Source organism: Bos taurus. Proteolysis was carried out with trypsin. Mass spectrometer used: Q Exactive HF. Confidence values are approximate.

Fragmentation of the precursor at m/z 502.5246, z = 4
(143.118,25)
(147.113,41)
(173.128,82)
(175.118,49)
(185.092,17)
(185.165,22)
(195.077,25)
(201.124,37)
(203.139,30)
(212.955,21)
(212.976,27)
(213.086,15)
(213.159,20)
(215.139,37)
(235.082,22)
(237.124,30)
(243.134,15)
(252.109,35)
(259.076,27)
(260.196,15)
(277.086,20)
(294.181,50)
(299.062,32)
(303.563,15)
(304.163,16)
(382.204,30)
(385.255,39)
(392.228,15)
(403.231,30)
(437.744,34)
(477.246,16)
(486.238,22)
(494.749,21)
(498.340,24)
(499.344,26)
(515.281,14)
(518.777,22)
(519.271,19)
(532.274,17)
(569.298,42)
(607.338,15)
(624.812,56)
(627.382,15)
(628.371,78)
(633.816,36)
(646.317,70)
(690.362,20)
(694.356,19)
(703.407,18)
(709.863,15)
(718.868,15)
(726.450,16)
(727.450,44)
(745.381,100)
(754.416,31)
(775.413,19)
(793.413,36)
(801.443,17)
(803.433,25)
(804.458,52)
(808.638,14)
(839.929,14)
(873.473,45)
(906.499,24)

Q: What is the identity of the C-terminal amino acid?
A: R, that is, arginine.

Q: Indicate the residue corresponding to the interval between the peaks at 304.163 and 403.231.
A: The match is valine (V): gap 99.068, residue mass 99.068.

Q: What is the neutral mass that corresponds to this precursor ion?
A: First m/z − 1.00728, then × 4: 2006.069 Da.

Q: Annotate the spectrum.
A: a2 (173.128); y1 (175.118); b2 (201.124); int. EL-CO (215.139); int. EL (243.134); y2 (304.163); y3 (403.231); y8++ (518.777); y4 (532.274); y9++ (569.298); y10-H2O++ (624.812); b6 (628.371); y10++ (633.816); y5 (646.317); y11++ (690.362); y12-H2O++ (709.863); y12++ (718.868); y6 (745.381); y13++ (775.413); y14++ (839.929); y7 (873.473)

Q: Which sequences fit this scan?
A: {"LSKELGLETYKVNEVER": 0.99}

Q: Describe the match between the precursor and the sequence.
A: The mass error is +0.4 ppm, as the calculated m/z is 502.5244.

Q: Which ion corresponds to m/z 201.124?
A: Peak m/z 201.124 -> b2: the first 2 residues (LS), charge 1+.